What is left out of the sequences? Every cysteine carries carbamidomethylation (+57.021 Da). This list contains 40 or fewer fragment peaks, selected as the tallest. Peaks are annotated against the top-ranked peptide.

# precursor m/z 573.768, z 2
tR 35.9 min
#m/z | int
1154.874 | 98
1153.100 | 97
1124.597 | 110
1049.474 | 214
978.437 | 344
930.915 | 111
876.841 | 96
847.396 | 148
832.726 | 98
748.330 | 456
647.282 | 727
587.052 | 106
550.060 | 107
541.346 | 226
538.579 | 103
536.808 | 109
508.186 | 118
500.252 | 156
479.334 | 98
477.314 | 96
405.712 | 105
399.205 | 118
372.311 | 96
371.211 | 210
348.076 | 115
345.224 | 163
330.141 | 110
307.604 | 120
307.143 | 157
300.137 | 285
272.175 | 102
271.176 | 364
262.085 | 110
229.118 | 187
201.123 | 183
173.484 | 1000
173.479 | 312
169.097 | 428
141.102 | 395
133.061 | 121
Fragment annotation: 307.143 y2 +CK | 647.282 y6 | 748.330 y7 +T | 847.396 y8 +V | 978.437 y9 +M | 1049.474 y10 +A | 169.097 b2 +PA | 300.137 b3 +M | 399.205 b4 +V | 500.252 b5 +T | 141.102 a2 | 371.211 a4 | 201.123 internal VT
Call: PAMVTPGADCK (confident)
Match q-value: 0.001 | Measured neutral mass: 1145.521 Da | Residues whose order the peaks leave open: P6-D9, C10-K11

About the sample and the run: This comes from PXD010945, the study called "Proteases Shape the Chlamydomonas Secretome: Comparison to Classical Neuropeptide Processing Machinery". Sample origin: Chlamydomonas reinhardtii. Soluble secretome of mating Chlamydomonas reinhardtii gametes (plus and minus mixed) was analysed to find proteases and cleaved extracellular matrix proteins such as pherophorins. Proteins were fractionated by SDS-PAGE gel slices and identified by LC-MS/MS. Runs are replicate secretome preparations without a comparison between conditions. The sample: material: soluble secretome of mating gametes; extract: SDS-PAGE gel slice, tryptic digest. Digestion protease: trypsin. Run on Orbitrap Fusion, fragmented with HCD.